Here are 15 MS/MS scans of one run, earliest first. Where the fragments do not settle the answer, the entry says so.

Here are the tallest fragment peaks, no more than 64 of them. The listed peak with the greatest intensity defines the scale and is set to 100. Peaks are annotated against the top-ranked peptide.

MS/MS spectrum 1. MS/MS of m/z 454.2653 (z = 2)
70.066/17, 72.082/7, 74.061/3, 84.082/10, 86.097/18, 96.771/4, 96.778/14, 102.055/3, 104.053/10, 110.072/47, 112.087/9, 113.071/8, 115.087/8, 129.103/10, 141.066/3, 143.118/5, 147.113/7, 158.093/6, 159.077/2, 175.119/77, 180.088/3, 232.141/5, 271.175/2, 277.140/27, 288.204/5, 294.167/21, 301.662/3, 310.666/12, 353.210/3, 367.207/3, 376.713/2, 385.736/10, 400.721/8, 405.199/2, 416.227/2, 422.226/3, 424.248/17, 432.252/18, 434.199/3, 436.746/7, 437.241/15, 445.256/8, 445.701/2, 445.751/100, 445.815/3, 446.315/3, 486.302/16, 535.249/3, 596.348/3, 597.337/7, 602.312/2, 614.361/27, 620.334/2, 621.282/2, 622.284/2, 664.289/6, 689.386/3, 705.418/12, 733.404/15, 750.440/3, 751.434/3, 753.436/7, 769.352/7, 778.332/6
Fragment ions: 445.75: p-NH3++ | 175.12: y1+ | 110.07: H immonium | 277.14: b2-NH3+ | 614.36: y5+ | 294.17: b2+ | 86.10: L/I immonium | 70.07: P immonium | 486.30: y4+ | 733.40: b6+ | 705.42: a6+ | 310.67: b5++ | 385.74: y6++ | 112.09: R-NH3 immonium | 445.26: p-H2O++ | 597.34: y5-NH3+ | 753.44: y6-NH3+ | 158.09: y1-NH3+ | 288.20: y2+ | 74.06: T immonium | 301.66: b5-H2O++ | 367.21: b6++ | 596.35: y5-H2O+ | 422.23: b3+ | 271.18: y2-NH3+ | 602.31: b5-H2O+ | 405.20: b3-NH3+ | 620.33: b5+
Match: HRQPTIR (confidence 0.95)
Chemical formula: C38H66N16O10
Theoretical neutral mass: 906.5148 Da
Mass error: +1.4 ppm

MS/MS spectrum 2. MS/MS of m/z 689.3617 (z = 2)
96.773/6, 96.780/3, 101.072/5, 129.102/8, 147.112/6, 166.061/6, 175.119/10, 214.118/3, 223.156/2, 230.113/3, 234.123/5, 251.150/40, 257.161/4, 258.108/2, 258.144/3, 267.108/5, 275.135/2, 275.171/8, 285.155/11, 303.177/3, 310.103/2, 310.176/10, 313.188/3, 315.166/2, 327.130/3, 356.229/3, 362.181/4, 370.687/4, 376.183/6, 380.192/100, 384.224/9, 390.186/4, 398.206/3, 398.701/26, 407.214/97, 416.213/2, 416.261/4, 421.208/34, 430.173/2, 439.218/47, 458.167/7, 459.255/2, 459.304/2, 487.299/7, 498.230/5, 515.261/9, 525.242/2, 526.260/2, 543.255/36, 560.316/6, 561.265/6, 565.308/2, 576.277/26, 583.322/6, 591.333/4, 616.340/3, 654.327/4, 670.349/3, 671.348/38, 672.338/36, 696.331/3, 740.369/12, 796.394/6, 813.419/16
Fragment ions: no assignments
Match: no reliable match

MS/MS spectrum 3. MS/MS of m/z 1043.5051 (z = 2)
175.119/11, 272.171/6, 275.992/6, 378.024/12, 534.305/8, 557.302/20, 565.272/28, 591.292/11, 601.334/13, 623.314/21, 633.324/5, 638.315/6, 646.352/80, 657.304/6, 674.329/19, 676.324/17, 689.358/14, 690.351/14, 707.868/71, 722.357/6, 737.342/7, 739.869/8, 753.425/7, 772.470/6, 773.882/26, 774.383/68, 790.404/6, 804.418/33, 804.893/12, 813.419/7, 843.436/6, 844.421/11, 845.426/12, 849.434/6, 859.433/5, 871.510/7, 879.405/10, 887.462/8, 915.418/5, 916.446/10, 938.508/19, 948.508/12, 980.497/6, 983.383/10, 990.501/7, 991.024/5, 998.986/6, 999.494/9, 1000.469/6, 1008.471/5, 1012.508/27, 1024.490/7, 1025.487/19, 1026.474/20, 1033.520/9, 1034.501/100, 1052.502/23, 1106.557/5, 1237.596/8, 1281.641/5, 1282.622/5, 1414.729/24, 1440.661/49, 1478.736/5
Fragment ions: no assignments
Match: unidentified

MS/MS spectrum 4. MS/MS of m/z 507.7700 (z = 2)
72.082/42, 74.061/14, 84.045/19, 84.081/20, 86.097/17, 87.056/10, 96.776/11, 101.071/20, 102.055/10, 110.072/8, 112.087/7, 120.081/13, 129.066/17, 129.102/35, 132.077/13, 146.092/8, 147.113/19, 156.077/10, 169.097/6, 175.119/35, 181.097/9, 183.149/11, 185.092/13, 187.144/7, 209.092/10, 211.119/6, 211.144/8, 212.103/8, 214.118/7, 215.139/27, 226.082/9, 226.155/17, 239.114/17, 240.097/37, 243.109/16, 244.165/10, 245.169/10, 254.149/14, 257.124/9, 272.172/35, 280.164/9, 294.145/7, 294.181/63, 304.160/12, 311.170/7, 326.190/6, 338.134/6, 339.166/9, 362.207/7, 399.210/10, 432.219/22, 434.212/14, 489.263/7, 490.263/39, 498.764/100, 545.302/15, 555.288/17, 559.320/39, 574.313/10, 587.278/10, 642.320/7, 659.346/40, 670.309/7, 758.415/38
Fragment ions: 498.76: p-H2O++ | 72.08: V immonium | 659.35: y5+ | 758.42: y6+ | 240.10: b2-NH3+ | 175.12: y1+ | 101.07: a1+ | 84.05: E-H2O immonium | 86.10: L/I immonium | 239.11: b2-H2O+ | 87.06: N immonium | 102.06: E immonium | 257.12: b2+ | 339.17: b3-NH3+ | 112.09: R-NH3 immonium | 642.32: y5-NH3+
Match: QQVENQLR (confidence 0.50)

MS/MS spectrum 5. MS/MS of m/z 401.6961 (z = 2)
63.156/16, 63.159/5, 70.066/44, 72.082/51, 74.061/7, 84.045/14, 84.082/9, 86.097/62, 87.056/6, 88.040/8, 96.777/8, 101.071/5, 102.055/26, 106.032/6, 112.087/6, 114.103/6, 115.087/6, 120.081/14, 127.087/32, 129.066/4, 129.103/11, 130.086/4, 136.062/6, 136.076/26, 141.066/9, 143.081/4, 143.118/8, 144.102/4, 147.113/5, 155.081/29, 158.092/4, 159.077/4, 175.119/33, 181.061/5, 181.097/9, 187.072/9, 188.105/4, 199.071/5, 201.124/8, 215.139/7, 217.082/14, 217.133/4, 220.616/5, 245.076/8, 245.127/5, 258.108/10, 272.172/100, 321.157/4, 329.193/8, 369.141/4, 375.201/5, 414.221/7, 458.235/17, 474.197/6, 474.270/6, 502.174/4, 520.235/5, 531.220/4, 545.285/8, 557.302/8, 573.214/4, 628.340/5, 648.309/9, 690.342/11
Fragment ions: no assignments
Match: none found

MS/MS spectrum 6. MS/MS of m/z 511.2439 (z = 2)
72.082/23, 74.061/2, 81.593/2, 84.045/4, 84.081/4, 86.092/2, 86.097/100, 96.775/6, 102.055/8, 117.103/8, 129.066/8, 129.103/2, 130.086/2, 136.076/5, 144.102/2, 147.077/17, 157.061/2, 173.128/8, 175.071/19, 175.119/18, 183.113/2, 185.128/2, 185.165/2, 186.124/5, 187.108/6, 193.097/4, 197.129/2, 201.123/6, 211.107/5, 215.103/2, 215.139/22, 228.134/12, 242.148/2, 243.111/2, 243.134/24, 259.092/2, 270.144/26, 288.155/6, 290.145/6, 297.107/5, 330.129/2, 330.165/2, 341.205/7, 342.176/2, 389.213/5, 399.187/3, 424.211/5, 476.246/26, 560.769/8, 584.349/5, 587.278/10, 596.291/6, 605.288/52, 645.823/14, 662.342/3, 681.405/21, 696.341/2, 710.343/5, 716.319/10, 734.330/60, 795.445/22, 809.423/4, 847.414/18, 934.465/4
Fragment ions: 86.10: L/I immonium | 734.33: y6+ | 605.29: y5+ | 270.14: b3-H2O+ | 476.25: y4+ | 243.13: int LE | 72.08: V immonium | 215.14: int LE-CO | 175.07: b2+ | 175.12: y1+ | 847.41: y7+ | 147.08: a2+ | 716.32: y6-H2O+ | 587.28: y5-H2O+ | 102.06: E immonium | 173.13: int SL-CO | 290.15: y2+ | 288.16: b3+ | 187.11: int SV | 201.12: int SL | 389.21: y3+ | 424.21: y7++ | 84.05: E-H2O immonium | 399.19: b4-H2O+ | 215.10: int VD | 183.11: int SL-H2O | 157.06: b2-H2O+ | 259.09: int EE | 330.17: int SLE
Match: SSLEESVDR (confidence 0.99)
Chemical formula: C40H68N12O19
Theoretical neutral mass: 1020.4724 Da
Mass error: +0.9 ppm

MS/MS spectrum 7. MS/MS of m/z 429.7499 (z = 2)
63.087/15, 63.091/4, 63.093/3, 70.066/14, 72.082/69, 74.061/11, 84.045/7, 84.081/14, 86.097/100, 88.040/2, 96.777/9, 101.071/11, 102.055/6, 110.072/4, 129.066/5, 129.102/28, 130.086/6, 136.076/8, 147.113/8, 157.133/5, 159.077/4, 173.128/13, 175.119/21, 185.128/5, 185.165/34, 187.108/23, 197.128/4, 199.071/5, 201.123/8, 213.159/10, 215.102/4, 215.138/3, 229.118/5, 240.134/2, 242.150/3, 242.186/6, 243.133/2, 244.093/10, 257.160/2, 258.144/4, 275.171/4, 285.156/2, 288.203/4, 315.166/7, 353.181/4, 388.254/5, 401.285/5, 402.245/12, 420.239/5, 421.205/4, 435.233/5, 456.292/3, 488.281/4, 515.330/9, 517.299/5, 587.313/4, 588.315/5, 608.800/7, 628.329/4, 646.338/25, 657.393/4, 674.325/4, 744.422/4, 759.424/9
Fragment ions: 86.10: L/I immonium | 72.08: V immonium | 185.17: a2+ | 129.10: y1-H2O+ | 646.34: y5+ | 84.08: K-NH3 immonium | 101.07: Q immonium | 213.16: b2+ | 759.42: y6+ | 147.11: y1+ | 84.05: E-H2O immonium | 315.17: y5-NH3++ | 130.09: y1-NH3+ | 102.06: E immonium | 517.30: y4+ | 388.25: y3+ | 628.33: y5-H2O+ | 258.14: y2-NH3+ | 275.17: y2+ | 215.14: int LE-CO | 242.15: int LQ | 257.16: y2-H2O+ | 243.13: int LE
Match: VLEELQK (confidence 0.90); else VIEELQK (confidence 0.10)
Leucine and isoleucine cannot be told apart here.
Chemical formula: C38H67N9O13
Theoretical neutral mass: 857.4858 Da
Mass error: -0.7 ppm

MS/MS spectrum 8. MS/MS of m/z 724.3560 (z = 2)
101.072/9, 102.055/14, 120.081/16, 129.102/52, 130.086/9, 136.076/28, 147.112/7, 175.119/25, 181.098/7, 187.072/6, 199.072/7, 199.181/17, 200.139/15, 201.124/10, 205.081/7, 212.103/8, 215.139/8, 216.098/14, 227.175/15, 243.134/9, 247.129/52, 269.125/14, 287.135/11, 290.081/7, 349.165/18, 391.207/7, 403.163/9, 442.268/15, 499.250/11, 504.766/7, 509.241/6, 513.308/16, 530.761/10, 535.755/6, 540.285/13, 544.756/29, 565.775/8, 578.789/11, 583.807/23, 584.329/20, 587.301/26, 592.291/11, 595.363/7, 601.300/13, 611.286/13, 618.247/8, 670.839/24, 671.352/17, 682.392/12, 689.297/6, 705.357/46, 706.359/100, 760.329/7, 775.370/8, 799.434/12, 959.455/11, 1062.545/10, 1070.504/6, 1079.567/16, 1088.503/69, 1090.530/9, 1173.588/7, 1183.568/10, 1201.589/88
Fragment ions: 1201.59: b12+ | 1088.50: b11+ | 247.13: y2+ | 544.76: b11++ | 584.33: b6+ | 513.31: b5+ | 200.14: b2+ | 442.27: b4+ | 216.10: int GGT | 102.06: E immonium | 601.30: b12++ | 799.43: b9+ | 592.29: b12-H2O++ | 287.14: int AGGT | 959.46: b10+ | 1183.57: b12-H2O+ | 403.16: int C(+57.02)EI | 391.21: b9-H2O++ | 1173.59: a12+ | 535.76: b11-H2O++ | 1070.50: b11-H2O+
Match: AKIEAAGGTC(+57.02)EIID (confidence 0.80)

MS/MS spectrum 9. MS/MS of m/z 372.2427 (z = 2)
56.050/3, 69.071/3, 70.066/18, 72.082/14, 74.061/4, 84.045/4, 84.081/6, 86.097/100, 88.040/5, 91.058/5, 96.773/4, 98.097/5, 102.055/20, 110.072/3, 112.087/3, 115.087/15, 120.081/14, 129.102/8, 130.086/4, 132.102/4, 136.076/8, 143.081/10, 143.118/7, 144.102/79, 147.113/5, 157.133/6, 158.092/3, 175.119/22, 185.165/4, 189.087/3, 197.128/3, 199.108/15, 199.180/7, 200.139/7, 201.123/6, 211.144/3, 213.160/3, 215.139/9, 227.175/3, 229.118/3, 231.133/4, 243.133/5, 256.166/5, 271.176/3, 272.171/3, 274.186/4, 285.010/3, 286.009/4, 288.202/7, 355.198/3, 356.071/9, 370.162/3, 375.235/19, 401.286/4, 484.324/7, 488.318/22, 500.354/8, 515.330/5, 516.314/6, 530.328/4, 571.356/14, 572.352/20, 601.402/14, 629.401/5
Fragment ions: 86.10: L/I immonium | 175.12: y1+ | 488.32: y4+ | 375.24: y3+ | 115.09: a2+ | 601.40: y5+ | 143.08: b2+ | 288.20: y2+ | 256.17: b3+ | 271.18: y2-NH3+ | 112.09: R-NH3 immonium | 158.09: y1-NH3+
Match: AALLSLR (confidence 0.70)

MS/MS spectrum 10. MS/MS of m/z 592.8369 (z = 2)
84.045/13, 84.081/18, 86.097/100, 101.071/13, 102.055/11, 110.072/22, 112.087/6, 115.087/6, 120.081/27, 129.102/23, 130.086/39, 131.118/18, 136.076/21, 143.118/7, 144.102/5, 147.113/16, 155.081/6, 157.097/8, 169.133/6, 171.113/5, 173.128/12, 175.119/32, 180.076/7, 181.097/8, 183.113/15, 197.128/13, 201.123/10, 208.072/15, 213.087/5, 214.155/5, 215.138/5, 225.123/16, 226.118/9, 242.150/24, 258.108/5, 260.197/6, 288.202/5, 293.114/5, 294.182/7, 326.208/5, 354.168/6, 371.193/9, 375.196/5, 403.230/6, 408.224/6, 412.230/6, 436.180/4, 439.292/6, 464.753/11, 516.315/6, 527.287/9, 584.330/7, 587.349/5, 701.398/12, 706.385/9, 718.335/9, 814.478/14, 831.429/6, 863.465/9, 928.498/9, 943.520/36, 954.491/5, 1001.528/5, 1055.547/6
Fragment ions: 86.10: L/I immonium | 943.52: y8+ | 175.12: y1+ | 242.15: b2+ | 225.12: b2-NH3+ | 814.48: y7+ | 101.07: Q immonium | 84.05: E-H2O immonium | 701.40: y6+ | 102.06: E immonium | 371.19: b3+ | 527.29: y9-H2O++ | 294.18: y5++ | 354.17: b3-NH3+ | 516.32: y4+ | 403.23: y3+ | 112.09: R-NH3 immonium | 214.16: a2+ | 587.35: y5+
Match: LQELNALVER (confidence 0.95)
Chemical formula: C51H89N15O17
Theoretical neutral mass: 1183.6561 Da
Mass error: +2.7 ppm

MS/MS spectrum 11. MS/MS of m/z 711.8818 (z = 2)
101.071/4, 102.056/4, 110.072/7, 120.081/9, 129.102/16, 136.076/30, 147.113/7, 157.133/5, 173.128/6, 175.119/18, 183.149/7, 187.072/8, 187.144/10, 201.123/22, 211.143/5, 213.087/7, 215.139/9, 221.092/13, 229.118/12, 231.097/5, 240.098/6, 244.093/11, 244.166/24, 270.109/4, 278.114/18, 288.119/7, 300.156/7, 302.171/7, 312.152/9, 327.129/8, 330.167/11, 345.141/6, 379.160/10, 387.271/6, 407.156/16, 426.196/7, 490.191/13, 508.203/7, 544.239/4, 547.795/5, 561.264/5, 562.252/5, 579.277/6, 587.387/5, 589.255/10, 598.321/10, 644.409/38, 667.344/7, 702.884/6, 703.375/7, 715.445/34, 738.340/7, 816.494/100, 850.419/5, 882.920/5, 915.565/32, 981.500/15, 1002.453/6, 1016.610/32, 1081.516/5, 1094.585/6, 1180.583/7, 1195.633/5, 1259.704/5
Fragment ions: 816.49: y8+ | 915.57: y9+ | 1016.61: y10+ | 136.08: Y immonium | 201.12: int TV | 175.12: y1+ | 278.11: b3+ | 407.16: b4+ | 490.19: b5-H2O+ | 221.09: b2+ | 244.09: int GGE | 330.17: int ETV | 379.16: a4+ | 187.07: int GE | 508.20: b5+ | 213.09: int ET-H2O | 288.12: int GET | 703.38: p-NH3++ | 702.88: p-H2O++ | 345.14: int GGET | 173.13: int TV-CO | 231.10: int ET | 1259.70: y13+ | 102.06: E immonium | 270.11: int GET-H2O
Match: YGGETVSAGSILIR (confidence 0.95)
Chemical formula: C62H103N17O21
Theoretical neutral mass: 1421.7514 Da
Mass error: -1.7 ppm

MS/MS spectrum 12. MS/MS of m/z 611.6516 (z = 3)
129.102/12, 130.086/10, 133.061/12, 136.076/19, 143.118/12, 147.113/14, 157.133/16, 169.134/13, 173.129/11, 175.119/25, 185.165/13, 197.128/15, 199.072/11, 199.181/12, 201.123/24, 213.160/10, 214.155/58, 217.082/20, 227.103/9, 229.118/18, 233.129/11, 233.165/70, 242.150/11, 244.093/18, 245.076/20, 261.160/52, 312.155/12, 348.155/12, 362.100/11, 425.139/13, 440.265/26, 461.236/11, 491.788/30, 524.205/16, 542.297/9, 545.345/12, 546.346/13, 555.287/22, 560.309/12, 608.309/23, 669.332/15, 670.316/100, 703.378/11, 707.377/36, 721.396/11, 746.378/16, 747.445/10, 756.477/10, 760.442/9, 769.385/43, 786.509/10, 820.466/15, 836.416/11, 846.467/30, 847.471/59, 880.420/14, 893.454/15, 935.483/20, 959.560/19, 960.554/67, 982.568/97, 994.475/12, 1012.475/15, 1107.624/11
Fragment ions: no assignments
Match: unidentified

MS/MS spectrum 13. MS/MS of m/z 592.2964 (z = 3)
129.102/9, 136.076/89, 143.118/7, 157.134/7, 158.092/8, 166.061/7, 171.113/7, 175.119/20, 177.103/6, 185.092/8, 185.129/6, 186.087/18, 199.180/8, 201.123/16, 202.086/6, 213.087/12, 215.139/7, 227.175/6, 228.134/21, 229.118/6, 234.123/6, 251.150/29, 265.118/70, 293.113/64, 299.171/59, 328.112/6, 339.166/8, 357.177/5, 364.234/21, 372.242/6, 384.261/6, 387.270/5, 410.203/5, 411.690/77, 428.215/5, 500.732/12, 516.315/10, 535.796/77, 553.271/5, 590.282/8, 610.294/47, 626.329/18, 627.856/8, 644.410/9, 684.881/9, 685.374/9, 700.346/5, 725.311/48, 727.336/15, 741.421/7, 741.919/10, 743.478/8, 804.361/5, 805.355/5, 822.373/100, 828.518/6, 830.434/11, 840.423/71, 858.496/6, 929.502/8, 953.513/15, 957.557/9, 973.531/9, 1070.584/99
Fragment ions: 822.37: y7+ | 136.08: Y immonium | 411.69: y7++ | 840.42: b7+ | 265.12: int TY | 610.29: y5+ | 251.15: b2+ | 364.23: b3+ | 175.12: y1+ | 626.33: b5+ | 201.12: int DL-CO | 953.51: b8+ | 213.09: int PD | 158.09: y1-NH3+ | 185.09: int PD-CO | 229.12: int DL | 804.36: y7-H2O+ | 553.27: y4+
Match: IHLFDVDLPDGNTYR (confidence 0.99)
Chemical formula: C80H119N21O25
Theoretical neutral mass: 1773.8686 Da
Mass error: -0.7 ppm

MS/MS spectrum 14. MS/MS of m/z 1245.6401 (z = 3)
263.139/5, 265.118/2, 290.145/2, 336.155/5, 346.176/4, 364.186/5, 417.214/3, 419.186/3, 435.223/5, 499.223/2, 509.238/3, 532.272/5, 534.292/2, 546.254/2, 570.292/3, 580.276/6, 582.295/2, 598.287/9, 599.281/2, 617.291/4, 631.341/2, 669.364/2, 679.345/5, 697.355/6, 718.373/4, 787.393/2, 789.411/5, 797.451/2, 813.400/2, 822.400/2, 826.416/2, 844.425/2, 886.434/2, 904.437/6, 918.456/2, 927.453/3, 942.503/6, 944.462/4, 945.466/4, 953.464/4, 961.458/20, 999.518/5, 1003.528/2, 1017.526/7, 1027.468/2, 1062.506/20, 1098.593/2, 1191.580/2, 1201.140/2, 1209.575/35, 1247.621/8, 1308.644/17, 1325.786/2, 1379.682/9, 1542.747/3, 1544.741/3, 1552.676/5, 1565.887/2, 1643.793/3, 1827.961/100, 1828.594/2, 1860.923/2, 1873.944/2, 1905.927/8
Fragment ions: no assignments
Match: no peptide assigned

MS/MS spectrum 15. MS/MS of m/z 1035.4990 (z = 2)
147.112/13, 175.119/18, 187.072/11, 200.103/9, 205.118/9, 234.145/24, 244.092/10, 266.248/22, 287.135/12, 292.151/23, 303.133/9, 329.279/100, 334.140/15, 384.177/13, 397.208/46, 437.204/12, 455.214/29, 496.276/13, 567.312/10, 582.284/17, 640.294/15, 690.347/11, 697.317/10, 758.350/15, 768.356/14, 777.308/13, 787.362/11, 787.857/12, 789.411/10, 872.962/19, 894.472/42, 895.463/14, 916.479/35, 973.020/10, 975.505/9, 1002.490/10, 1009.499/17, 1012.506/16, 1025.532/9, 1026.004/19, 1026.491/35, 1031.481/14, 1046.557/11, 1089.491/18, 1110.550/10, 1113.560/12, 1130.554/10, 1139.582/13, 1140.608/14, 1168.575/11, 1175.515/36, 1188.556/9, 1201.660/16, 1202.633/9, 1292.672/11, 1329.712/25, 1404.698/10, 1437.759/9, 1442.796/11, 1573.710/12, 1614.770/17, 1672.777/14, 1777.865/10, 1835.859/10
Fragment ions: no assignments
Match: unassigned

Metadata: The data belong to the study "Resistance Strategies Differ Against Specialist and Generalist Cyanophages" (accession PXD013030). Conditions of this sample: organism: Synechococcus; treatment: cyanophage infection. Proteolytic enzyme: trypsin. Precursors were fragmented using HCD; instrument: Q Exactive.